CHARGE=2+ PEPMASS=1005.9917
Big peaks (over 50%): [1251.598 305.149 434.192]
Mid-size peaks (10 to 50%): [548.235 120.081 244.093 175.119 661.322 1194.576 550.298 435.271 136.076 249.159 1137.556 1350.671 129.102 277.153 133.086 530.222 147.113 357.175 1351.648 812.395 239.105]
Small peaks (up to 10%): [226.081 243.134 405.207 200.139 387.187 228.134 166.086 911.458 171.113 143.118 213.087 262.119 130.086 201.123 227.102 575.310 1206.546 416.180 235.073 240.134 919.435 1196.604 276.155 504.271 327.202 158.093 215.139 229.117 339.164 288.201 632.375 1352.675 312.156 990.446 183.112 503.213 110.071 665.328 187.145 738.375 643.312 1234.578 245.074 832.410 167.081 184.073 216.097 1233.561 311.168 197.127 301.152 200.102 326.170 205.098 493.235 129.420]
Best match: [Formyl]-YLENLVGGPEVFDDFLR
Conf.: 0.85
Mods: formylation on the N-terminus; Calculated monoisotopic mass: 2009.9735 Da; Precursor error: -2.3 ppm; Protein: Leukotriene A-4 hydrolase isoform X1 (LOC118266432, A0A9R0EHW0); Residues: 464-480; Taxon: Spodoptera frugiperda; Order not fixed by the main ion series: Y1-L2, P9-E10
Peak identities: 175.119 [y1 +R], 288.201 [y2 +L], 435.271 [y3 +F], 550.298 [y4 +D], 665.328 [y5 +D], 812.395 [y6 +F], 911.458 [y7 +V], 1137.556 [y9 +PE], 1194.576 [y10 +G], 1251.598 [y11 +G], 1350.671 [y12 +V], 305.149 [b2 +[Formyl]-YL], 434.192 [b3 +E], 548.235 [b4 +N], 661.322 [b5 +L], 158.093 [y1-NH3], 1234.578 [y11-NH3], 416.180 [b3-H2O], 530.222 [b4-H2O], 643.312 [b5-H2O], 277.153 [a2], 200.139 [internal NL-CO], 201.123 [internal EV-CO], 215.139 [internal LE-CO], 216.097 [internal EN-CO], 226.081 [internal EN-H2O], 227.102 [internal PE], 228.134 [internal NL], 229.117 [internal EV], 243.134 [internal LE], 244.093 [internal EN], 311.168 [internal VGGP], 326.170 [internal PEV], 327.202 [internal NLV], 339.164 [internal LEN-H2O], 357.175 [internal LEN], 120.081 [imm(F)], 136.076 [imm(Y)]

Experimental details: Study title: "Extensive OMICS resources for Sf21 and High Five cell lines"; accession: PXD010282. Species listed for the study: Spodoptera frugiperda and Trichoplusia ni. Experimental condition: strain: Sf21; material: cells; extract: tryptic peptides, high pH reversed-phase prefractionated; method: MaxQuant Andromeda peak list, HCD FTMS. The proteins underwent trypsin digestion. Note that fragments of known charge are reported as if singly charged.